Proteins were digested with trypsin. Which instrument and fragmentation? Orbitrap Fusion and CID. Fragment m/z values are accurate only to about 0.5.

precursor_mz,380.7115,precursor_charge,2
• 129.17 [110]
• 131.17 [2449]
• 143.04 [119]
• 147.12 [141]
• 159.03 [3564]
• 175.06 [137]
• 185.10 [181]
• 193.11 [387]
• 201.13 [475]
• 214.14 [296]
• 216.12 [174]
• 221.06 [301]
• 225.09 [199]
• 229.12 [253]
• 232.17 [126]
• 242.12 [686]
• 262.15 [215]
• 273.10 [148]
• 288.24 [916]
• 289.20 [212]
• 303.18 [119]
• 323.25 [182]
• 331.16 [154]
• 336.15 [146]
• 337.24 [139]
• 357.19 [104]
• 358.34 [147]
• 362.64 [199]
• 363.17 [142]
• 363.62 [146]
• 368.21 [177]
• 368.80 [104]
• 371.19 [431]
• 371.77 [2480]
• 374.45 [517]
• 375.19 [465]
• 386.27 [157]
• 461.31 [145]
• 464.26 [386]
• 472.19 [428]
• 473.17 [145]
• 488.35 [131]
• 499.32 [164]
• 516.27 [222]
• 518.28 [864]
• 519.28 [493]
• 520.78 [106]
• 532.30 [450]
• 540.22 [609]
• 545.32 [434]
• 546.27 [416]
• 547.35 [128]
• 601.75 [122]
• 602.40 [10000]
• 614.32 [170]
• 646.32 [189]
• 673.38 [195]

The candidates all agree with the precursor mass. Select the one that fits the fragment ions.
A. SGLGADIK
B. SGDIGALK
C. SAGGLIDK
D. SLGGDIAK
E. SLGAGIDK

Answer C: SAGGLIDK. Compare the matched b and y ions: 6 for A, 5 for B, 14 for C, 6 for D and 9 for E.

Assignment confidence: near certain, 99%
Labelled peaks: 602.40 [y6]; 159.03 [b2]; 371.77 [prec-18^2+]; 131.17 [a2]; 375.19 [y3]; 545.32 [y5]; 262.15 [y2]